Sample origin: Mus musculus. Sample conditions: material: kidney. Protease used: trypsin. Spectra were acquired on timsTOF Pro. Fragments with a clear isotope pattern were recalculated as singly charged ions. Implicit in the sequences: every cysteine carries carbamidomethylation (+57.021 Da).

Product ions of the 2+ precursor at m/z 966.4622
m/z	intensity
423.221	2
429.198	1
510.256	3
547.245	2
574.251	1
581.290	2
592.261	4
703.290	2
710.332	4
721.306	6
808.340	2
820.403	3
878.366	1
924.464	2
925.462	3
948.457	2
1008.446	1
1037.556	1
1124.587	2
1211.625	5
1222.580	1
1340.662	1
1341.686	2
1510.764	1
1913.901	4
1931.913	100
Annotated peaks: {"423.221": "y3", "510.256": "y4", "581.290": "y5", "710.332": "y6", "924.464": "y7", "1037.556": "y8", "1124.587": "y9", "1211.625": "y10", "1340.662": "y11", "1510.764": "y13", "820.403": "y14^2", "592.261": "b5", "721.306": "b6", "808.340": "b7", "1008.446": "b9", "1222.580": "b10", "574.251": "b5-H2O", "703.290": "b6-H2O", "1931.913": "p", "429.198": "int. EGLE"}
Suggested sequence: EYEGLESSLK[hydroxyisobutyryl]EASFEK
ID confidence: fairly confident
PTMs: hydroxyisobutyrylation on K10
Elemental formula: C85H130N18O33
Mass error: +2.6 ppm
Backbone bonds with an ion: 11 of 15
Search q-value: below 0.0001
From protein: Melanoma inhibitory activity protein 2 (Mia2, Q91ZV0)
Protein positions: 692-707
Protein's organism: Mus musculus